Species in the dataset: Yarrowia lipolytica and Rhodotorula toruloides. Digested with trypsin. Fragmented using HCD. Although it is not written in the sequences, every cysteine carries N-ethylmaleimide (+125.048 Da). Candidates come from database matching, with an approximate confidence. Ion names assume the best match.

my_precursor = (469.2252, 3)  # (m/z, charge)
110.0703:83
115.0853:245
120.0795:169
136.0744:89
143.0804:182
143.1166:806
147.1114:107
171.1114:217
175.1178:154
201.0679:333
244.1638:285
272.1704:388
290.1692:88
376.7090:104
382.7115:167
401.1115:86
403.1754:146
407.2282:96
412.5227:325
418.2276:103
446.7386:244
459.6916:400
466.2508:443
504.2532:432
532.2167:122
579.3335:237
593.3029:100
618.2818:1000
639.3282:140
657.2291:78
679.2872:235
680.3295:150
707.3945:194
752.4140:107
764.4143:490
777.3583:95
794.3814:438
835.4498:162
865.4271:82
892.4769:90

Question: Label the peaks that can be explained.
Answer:
- y1 +R, 175.1178
- y2 +P, 272.1704
- y4 +GH, 466.2508
- y5 +L, 579.3335
- y5++, 290.1692
- y7 +GA, 707.3945
- y8 +G, 764.4143
- y8++, 382.7115
- y9 +A, 835.4498
- y9++, 418.2276
- y10 +G, 892.4769
- y10++, 446.7386
- y11++ +D, 504.2532
- y12++ +C, 618.2818
- y12+++, 412.5227
- b2 +AV, 171.1114
- a2, 143.1166
- internal-CDG, 401.1115
- imm(H), 110.0703

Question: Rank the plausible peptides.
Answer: AVCDGAGGALGHPR (prob. 99%)